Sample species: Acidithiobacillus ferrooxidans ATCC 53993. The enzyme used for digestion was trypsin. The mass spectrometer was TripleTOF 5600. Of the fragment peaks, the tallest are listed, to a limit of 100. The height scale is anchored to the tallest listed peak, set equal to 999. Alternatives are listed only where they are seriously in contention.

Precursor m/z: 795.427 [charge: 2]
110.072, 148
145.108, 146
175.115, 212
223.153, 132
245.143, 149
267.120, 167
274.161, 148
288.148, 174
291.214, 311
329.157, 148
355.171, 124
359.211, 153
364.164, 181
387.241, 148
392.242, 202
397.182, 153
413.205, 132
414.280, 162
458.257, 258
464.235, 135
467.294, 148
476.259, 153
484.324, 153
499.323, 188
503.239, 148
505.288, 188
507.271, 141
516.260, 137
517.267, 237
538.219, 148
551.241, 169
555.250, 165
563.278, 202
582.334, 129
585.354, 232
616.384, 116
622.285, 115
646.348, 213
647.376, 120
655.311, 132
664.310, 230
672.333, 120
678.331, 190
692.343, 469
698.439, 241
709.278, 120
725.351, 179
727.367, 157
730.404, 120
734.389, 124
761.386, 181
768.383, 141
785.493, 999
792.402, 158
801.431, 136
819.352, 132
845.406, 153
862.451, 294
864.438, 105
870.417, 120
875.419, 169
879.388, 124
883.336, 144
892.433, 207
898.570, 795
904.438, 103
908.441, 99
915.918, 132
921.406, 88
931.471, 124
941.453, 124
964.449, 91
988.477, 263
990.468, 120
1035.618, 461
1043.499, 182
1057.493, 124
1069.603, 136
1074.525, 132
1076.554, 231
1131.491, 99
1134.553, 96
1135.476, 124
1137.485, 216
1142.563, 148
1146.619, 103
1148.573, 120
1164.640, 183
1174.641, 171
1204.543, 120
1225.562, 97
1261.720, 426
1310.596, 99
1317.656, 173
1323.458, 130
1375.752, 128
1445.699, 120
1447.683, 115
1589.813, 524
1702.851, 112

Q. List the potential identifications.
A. [+42.0106]-ATNPEHISLTPVLR
Probability correct: 0.99

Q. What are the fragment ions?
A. 785.493 is y7, 898.570 is y8, 1035.618 is y9, 1261.720 is y11, 988.477 is b9-NH3, 892.433 is b8, 364.164 is int. PEH, 555.250 is b5, 484.324 is y4, 538.219 is b5-NH3, 110.072 is immonium H, 467.294 is y4-NH3, 1375.752 is y12, 730.404 is y13-NH3++

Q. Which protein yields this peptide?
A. Type IV-A pilus assembly ATPase PilB (pilB, A0A2W1K7U5), residues 2 to 15.

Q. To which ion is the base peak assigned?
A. Ion y7 is the peak at m/z 785.493: the last 7 residues (SLTPVLR), charge 1+.

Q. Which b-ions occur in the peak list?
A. b5 and b8.

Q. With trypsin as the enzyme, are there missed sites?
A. No missed sites.